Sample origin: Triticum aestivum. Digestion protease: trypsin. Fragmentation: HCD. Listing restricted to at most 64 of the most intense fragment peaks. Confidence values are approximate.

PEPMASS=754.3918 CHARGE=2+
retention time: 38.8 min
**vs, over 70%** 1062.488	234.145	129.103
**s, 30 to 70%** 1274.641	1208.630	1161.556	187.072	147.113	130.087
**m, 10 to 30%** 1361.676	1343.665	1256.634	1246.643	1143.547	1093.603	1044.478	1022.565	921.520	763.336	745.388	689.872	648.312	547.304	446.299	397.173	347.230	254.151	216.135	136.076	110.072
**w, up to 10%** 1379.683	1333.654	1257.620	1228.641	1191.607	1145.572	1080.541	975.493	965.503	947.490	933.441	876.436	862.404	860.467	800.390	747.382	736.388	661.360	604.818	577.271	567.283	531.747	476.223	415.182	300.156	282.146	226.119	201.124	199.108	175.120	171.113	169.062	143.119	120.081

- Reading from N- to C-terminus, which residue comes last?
  Lysine (K).

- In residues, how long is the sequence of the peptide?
  Residues: 14.

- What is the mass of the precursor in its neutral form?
  The value is 1506.769 Da, the product of (m/z − 1.00728) and 2.

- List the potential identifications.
  EGIDATGRFDVLSK [firm]

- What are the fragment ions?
  y2 (234.145); b10 (1062.488); y1-H2O (129.103); y1 (147.113); b11 (1161.556); y11 (1208.630); b12 (1274.641); y1-NH3 (130.087); b2 (187.072); b10-H2O (1044.478); y2-H2O (216.135); a12 (1246.643); y3 (347.230); precursor-H2O^2 (745.388); y9 (1022.565); y10 (1093.603); y4 (446.299); y10^2 (547.304); b11-H2O (1143.547); b4-H2O (397.173); y8 (921.520); b13 (1361.676); y13^2 (689.872); b12-H2O (1256.634); b13-H2O (1343.665); b2-H2O (169.062); imm. F (120.081); b10^2 (531.747); b3-H2O (282.146); y11-NH3 (1191.607); y11^2 (604.818); int GRFD (476.223); int GI-CO (143.119); b4 (415.182); b3 (300.156); y12^2 (661.360); int LS (201.124); int GI (171.113); b8 (800.390); b12-NH3 (1257.620)

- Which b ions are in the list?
  b2, b3, b4, b8, b10, b11, b12 and b13.